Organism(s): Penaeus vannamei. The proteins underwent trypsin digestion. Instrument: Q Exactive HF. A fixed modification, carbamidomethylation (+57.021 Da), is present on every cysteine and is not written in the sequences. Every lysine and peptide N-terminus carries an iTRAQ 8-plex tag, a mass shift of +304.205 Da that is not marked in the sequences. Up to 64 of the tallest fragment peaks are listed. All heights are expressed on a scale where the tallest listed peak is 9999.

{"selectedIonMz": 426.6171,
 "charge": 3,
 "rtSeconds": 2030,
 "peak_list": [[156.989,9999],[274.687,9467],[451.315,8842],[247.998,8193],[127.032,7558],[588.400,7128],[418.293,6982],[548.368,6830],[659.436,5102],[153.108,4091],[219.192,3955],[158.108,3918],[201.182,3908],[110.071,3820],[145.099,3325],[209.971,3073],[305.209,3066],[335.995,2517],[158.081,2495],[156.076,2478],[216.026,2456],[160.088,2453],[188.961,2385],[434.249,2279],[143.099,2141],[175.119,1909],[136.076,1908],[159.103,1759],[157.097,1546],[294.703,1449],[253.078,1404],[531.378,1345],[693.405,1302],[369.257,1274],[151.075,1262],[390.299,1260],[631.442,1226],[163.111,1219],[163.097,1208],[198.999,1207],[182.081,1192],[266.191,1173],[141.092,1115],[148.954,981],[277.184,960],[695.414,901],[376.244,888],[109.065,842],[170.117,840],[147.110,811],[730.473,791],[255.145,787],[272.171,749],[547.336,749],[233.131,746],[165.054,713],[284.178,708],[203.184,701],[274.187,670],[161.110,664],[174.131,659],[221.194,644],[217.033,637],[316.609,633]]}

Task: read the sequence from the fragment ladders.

The precursor at m/z 426.6171, charge 3+, has a neutral mass of 1276.829 Da.

b-ion ladder, read starting at the N-terminus, from a single proton (1.007):
b1 418.293: +417.286 = L/I with the terminal +304.21
b2 531.378: +113.085 = L/I
b3 588.400: +57.022 = G
b4 659.436: +71.036 = A
b5 730.473: +71.037 = A
Difference between MH+ less water and the last b ion: 529.35 = a gap that fits K(+304.21) + P (order open)

Combined: LLGAA(529.35 Da). These steps give only the mass of each gap. I and L are not distinguished.

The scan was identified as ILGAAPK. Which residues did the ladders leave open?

PK[+304.2054] accounts for the 529.35 gap (calc. 529.353).
Its calculated mass is 1276.833 Da, and the precursor gives 1276.829.

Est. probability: 99%
Peak assignments:
* 274.687 = y2++
* 305.209 = whole tag
* 390.299 = a1
* 418.293 = b1
* 451.315 = y1
* 531.378 = b2
* 548.368 = y2
* 588.400 = b3
* 631.442 = a4
* 659.436 = b4
* 730.473 = b5